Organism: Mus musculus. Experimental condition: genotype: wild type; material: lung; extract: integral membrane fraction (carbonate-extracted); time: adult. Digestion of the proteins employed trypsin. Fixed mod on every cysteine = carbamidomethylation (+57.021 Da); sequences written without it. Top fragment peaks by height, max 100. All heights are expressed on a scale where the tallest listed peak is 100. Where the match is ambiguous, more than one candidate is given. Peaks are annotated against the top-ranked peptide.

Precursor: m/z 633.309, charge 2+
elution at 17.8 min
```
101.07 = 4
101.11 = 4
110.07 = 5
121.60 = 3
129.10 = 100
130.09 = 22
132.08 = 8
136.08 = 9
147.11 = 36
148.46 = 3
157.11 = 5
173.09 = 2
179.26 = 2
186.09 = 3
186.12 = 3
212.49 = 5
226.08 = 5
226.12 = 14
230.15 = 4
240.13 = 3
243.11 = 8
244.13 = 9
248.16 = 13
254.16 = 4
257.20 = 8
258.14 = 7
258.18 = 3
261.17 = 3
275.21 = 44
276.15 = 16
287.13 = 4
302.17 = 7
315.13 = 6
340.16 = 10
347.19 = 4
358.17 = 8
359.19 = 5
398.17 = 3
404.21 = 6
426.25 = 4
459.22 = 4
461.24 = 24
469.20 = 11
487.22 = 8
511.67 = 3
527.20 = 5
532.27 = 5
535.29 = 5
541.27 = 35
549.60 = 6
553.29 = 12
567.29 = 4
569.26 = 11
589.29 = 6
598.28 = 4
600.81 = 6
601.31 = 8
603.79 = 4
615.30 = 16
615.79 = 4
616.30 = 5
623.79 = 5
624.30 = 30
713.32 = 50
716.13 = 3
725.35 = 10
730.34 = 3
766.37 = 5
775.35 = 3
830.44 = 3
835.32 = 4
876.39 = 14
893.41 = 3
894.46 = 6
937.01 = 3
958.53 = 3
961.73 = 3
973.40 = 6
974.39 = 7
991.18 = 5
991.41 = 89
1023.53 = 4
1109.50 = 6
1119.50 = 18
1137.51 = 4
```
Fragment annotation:
mz,ion
101.11,imm K
129.10,y1-H2O
130.09,y1-NH3
136.08,imm Y
147.11,y1
173.09,int(TA)
244.13,int(DK)
254.16,b2
257.20,y2-H2O
258.18,y2-NH3
275.21,y2
426.25,b4
535.29,y4-H2O
541.27,b5
553.29,y4
598.28,b6
624.30,p-H2O 2+
713.32,b7
725.35,y6
876.39,b8
893.41,y8-H2O
973.40,b9-H2O
974.39,b9-NH3
991.41,b9
1109.50,y10
1119.50,b10
Best hit: RPTAN(+0.98)GDYDKK
Probability correct: 99%
Modifications: deamidation on N5 | Intensity explained: 60% | Source protein: Claudin-5 (Cldn5, O54942) | Order not fixed by the main ion series: T3-A4